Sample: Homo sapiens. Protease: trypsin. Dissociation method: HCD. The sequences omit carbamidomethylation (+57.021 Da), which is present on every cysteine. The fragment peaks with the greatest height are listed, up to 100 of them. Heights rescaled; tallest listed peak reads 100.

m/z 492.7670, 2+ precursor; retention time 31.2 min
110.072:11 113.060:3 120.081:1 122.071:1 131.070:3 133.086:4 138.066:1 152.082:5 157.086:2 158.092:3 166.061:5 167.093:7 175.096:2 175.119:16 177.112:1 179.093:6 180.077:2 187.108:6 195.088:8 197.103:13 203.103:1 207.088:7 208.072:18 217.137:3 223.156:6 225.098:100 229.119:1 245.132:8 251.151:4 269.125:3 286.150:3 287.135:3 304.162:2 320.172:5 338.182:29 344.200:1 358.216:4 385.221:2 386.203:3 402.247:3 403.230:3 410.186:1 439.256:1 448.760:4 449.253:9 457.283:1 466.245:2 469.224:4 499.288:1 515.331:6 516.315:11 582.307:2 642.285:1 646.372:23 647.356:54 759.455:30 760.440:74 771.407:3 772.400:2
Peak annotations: 175.119 = y1 +R; 304.162 = y2 +Q[+0.9840]; 403.230 = y3 +V; 516.315 = y4 +L; 647.356 = y5 +M; 760.440 = y6 +I; 449.253 = y7++ +H; 225.098 = b2 +SH; 338.182 = b3 +I; 469.224 = b4 +M; 582.307 = b5 +L; 158.092 = y1-NH3; 286.150 = y2-H2O; 287.135 = y2-NH3; 385.221 = y3-H2O; 386.203 = y3-NH3; 499.288 = y4-NH3; 207.088 = b2-H2O; 320.172 = b3-H2O; 197.103 = a2; 217.137 = IM-CO internal; 223.156 = HI-CO internal; 229.119 = VQ[+0.9840] internal; 245.132 = IM internal; 251.151 = HI internal; 344.200 = MLV internal; 358.216 = IML internal; 457.283 = IMLV internal; 110.072 = Imm-H
Peptide call: SHIMLVQ[+0.9840]R
How sure: confident
PTMs: deamidation on Q7 | Calculated monoisotopic mass: 983.5222 Da | Precursor mass error: -2.8 ppm | Intensity explained: 71% | Bond coverage: 7 of 7 | Protein match: N-terminal EF-hand calcium-binding protein 1 (NECAB1, Q8N987) | Neutral mass: 983.519 Da